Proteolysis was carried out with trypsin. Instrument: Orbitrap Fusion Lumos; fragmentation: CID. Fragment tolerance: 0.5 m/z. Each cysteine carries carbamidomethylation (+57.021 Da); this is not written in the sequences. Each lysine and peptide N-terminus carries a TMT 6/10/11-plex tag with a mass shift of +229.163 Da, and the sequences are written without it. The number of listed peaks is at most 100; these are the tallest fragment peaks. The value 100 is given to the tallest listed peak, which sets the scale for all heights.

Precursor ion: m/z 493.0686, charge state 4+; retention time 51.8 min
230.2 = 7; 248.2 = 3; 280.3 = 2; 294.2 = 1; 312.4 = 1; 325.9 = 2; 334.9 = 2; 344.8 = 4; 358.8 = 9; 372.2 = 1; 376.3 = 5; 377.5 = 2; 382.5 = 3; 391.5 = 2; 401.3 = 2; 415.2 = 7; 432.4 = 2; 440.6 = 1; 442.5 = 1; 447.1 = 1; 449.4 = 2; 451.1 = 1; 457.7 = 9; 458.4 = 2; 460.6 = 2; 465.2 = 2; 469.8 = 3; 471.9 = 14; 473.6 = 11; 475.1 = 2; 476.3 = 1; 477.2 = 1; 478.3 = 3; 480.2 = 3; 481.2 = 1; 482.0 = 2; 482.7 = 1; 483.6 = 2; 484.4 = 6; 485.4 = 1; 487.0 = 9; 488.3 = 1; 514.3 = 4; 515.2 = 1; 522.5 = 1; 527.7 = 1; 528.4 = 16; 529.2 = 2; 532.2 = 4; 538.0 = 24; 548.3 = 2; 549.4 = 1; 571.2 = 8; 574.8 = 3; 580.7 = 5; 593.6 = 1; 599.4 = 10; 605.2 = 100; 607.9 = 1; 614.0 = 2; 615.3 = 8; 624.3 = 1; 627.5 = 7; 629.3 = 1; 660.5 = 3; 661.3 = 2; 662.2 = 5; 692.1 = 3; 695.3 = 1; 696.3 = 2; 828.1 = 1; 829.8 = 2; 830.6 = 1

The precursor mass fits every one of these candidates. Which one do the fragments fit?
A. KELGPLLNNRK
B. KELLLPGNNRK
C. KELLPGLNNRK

(B)

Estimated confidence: 99%
Peak annotations:
358.8  b(2)(2+)
376.3  y(1)
377.5  y(1) 13C
457.7  y(6)(2+)
471.9  b(4)(2+)
528.4  b(5)(2+)
605.2  b(7)(2+)
627.5  y(9)(2+)
692.1  y(10)(2+)